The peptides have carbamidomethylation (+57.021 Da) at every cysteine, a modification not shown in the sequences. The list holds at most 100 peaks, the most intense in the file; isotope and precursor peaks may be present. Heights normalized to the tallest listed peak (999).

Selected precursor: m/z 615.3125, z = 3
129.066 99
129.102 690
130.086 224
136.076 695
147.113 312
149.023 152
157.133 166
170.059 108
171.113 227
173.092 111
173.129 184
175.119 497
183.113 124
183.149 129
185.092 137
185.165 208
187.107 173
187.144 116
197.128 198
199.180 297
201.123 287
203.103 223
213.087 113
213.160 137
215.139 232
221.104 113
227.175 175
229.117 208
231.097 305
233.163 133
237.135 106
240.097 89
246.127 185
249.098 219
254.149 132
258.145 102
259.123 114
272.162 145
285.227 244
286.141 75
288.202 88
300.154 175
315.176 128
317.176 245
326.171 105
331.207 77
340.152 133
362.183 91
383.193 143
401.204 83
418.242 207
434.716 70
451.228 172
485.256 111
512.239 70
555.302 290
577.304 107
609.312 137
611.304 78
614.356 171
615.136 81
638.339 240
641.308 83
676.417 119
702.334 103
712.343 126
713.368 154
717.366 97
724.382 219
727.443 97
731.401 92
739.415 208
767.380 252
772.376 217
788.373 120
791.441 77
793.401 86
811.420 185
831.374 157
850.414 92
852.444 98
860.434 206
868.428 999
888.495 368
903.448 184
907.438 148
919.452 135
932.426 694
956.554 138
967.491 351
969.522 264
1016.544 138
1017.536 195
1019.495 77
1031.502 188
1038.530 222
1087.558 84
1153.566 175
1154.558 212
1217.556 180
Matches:
1. LGLTELDAVTEM[+15.9949]HSGVR (near certain)
Chemical formula: C77H130N22O28S; Monoisotopic mass: 1842.9146 Da
Peaks accounted for: 171.113 = b2, 175.119 = y1, 331.207 = y3, 418.242 = y4, 555.302 = y5, 609.312 = prec-18(3+), 638.339 = y6-64, 702.334 = y6, 724.382 = b7-18, 767.380 = y7-64, 831.374 = y7, 868.428 = y8-64, 932.426 = y8, 967.491 = y9-64, 1031.502 = y9, 1038.530 = y10-64, 1153.566 = y11-64, 1217.556 = y11

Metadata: Biological source: Schistosoma mansoni. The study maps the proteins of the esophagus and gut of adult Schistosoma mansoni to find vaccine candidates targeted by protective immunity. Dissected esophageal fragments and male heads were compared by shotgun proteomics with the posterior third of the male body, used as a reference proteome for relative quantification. enzyme=trypsin.